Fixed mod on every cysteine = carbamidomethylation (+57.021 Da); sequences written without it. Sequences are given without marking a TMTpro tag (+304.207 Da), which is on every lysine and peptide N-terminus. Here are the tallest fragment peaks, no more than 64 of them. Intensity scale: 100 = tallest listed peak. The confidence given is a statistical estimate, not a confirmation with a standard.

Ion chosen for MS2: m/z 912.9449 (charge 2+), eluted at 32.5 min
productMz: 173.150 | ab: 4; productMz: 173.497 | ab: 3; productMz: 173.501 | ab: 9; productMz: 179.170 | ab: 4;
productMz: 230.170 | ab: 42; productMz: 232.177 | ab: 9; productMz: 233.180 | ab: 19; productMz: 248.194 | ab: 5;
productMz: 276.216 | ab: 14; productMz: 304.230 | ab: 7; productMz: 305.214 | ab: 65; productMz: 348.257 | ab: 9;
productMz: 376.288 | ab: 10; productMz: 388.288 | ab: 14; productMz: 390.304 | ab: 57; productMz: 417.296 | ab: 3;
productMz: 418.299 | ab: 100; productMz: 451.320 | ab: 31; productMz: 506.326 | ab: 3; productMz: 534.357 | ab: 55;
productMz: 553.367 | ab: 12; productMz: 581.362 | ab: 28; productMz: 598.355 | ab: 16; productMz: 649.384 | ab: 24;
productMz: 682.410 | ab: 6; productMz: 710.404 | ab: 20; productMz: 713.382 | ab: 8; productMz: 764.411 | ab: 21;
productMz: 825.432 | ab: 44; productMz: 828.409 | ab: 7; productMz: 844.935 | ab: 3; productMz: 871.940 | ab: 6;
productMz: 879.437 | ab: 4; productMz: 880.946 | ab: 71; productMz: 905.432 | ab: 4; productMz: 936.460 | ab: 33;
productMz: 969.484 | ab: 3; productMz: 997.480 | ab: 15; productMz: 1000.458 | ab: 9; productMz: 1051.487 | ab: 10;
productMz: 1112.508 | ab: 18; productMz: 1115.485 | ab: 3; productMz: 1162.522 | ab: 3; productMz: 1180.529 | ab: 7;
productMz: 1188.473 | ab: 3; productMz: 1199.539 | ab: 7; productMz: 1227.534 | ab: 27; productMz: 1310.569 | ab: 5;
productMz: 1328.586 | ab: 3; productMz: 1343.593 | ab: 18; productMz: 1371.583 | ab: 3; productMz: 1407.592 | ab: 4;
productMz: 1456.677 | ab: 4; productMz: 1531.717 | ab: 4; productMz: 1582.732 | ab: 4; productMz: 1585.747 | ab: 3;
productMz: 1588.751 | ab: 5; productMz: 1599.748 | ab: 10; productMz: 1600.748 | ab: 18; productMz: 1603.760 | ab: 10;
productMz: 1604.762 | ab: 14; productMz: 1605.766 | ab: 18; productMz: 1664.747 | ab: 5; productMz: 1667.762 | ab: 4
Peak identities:
ion	m/z
cleaved tag	305.214
a1	390.304
b1	418.299
y1	451.320
y2-64	534.357
a2	553.367
b2	581.362
y2	598.355
y3-64	649.384
a3	682.410
b3	710.404
y3	713.382
y4-64	764.411
b4	825.432
y4	828.409
y5-64	879.437
precursor-64^2	880.946
y6-64	936.460
a6	969.484
b6	997.480
y6	1000.458
y7-64	1051.487
b7	1112.508
y7	1115.485
y8-64	1180.529
a8	1199.539
b8	1227.534
b9-64	1310.569
y9-64	1343.593
y9	1407.592
Top candidate: IYEDGDDDM[Oxidation]K (confidence 99%)
Elemental formula: C65[13C]14H123N13[15N]4O29S | Monoisotopic mass: 1823.8744 Da | Error: +0.4 ppm | Neutral mass: 1823.875 Da

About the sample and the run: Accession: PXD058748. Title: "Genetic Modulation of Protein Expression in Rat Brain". organism=Rattus norvegicus. Recorded for this sample: material: whole brain. Protease: trypsin. Data were collected with HCD fragmentation on Orbitrap Fusion.